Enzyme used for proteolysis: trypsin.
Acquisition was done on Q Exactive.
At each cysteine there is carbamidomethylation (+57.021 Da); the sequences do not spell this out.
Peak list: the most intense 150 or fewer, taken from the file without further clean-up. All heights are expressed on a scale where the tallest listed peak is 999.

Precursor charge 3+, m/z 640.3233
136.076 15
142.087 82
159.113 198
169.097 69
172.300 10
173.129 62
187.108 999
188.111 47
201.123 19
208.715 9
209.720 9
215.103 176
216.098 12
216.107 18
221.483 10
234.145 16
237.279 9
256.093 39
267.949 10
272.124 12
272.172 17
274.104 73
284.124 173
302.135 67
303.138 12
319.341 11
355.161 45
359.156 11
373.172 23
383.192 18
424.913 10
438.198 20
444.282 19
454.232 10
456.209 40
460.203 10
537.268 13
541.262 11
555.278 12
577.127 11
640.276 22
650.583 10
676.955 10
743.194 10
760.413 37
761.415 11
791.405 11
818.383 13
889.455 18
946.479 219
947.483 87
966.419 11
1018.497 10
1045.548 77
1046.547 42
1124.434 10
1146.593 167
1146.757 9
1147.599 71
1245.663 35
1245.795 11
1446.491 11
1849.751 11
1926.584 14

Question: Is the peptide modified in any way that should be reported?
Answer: The answer is yes: deamidation on Q12.

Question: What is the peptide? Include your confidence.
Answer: DVSVGDTVTVGQ[+0.9840]CRPLSK
How sure: 0.99
Not ruled out: none found

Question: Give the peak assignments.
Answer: 187.108 a2; 946.479 y8; 215.103 b2; 284.124 b3-H2O; 1146.593 y10; 947.483 y8 iso1; 1045.548 y9; 274.104 int. GDT; 1147.599 y10 iso1; 302.135 b3; 173.129 int. TV-CO; 188.111 a2 iso1; 1046.547 y9 iso1; 256.093 int. GDT-H2O; 760.413 y6; 1245.663 y11; 373.172 int. VGDT; 201.123 int. TV; 444.282 y4; 383.192 b4-H2O; 216.107 b2 iso1; 889.455 y7; 234.145 y2; 303.138 b3 iso1; 272.124 int. VGD; 761.415 y6 iso1; 359.156 int. SVGD

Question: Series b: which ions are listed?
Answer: b2 and b3.

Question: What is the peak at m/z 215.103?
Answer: The peak at m/z 215.103 comes from b2, that is, the first 2 residues (DV), charge 1+.

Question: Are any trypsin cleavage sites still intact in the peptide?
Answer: Zero.

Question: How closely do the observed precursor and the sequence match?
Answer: The mass error is +0.8 ppm, as the calculated m/z is 640.3228.